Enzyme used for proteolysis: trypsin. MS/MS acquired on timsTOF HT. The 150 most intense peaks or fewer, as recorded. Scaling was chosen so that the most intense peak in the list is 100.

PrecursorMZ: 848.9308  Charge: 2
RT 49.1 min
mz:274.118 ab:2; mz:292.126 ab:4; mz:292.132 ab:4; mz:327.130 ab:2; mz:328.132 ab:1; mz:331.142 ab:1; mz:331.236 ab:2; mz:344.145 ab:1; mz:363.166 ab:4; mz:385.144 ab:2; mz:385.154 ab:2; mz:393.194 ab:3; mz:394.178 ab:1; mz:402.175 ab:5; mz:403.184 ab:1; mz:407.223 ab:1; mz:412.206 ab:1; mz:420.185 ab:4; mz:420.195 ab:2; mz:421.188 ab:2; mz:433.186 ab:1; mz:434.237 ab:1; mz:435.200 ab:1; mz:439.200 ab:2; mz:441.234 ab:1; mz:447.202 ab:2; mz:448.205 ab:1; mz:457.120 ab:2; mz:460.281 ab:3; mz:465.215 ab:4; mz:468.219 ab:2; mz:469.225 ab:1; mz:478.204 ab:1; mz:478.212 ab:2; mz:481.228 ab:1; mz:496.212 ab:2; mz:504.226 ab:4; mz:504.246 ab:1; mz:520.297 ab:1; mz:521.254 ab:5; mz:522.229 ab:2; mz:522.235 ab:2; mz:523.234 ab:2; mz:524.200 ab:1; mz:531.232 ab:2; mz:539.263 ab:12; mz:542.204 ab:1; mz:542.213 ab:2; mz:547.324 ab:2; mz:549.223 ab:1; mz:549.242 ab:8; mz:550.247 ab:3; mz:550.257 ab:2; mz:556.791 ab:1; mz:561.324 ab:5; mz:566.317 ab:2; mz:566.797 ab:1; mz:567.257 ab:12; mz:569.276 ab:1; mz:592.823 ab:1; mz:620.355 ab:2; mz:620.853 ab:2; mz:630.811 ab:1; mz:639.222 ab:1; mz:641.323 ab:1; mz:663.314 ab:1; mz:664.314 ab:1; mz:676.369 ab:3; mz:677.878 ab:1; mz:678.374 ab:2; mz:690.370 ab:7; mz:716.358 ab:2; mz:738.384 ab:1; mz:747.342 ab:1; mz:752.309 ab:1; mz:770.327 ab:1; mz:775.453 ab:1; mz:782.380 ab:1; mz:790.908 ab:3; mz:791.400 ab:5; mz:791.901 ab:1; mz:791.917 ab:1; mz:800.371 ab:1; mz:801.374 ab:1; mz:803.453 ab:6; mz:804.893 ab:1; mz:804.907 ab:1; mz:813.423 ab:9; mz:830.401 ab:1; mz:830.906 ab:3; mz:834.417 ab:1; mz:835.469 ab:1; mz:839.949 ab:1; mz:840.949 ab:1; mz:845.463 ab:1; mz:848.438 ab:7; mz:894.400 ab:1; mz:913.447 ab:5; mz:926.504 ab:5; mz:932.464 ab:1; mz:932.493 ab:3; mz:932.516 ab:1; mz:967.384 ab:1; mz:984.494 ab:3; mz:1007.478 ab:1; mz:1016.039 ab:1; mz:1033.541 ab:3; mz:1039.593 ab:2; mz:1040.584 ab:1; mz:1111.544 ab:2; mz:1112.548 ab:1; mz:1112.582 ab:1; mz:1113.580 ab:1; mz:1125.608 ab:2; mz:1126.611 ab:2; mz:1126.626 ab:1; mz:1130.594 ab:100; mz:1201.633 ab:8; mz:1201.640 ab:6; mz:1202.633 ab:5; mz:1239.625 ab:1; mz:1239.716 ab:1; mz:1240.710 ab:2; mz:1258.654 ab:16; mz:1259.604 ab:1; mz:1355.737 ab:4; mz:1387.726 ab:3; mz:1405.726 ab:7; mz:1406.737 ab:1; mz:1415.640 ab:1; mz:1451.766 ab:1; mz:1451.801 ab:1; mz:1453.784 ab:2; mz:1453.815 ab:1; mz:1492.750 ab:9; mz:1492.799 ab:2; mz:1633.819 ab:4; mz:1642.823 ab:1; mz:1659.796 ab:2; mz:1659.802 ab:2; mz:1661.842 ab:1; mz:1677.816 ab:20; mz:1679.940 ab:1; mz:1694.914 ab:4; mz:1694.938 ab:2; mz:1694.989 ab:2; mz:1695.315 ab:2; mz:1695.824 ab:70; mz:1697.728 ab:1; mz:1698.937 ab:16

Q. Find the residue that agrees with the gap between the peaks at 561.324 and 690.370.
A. A gap of 129.046 fits glutamate (E), residue mass 129.043.

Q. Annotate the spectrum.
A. 331.236: y3 +IAK; 460.281: y4 +E; 561.324: y5 +T; 690.370: y6 +E; 803.453: y7 +L; 932.493: y8 +E; 1033.541: y9 +T; 1130.594: y10 +P; 1201.633: y11 +A; 1258.654: y12 +G; 1405.726: y13 +F; 1492.750: y14 +S; 292.132: b3 +GFS; 439.200: b4 +F; 496.212: b5 +G; 567.257: b6 +A; 894.400: b9 +PTE; 1007.478: b10 +L; 1112.582: y10-H2O; 1113.580: y10-NH3; 556.791: y10-H2O^2; 1387.726: y13-H2O; 274.118: b3-H2O; 478.212: b5-H2O; 549.242: b6-H2O; 747.342: b8-H2O; 539.263: a6; 363.166: int(SFGA); 441.234: int(PTEL); 550.247: b6-H2O M+1; 1202.633: y11 M+1; 1406.737: y13 M+1

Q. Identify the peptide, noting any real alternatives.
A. GFSFGAPTELETEIAK (prob. 99%)

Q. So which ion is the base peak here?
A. Peak at m/z 1130.594, assigned y10: the last 10 residues (PTELETEIAK), charge 1+.

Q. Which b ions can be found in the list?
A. b3, b4, b5, b6, b9 and b10.

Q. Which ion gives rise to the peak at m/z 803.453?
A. The ion at m/z 803.453 is y7, corresponding to the last 7 residues (LETEIAK), charge 1+.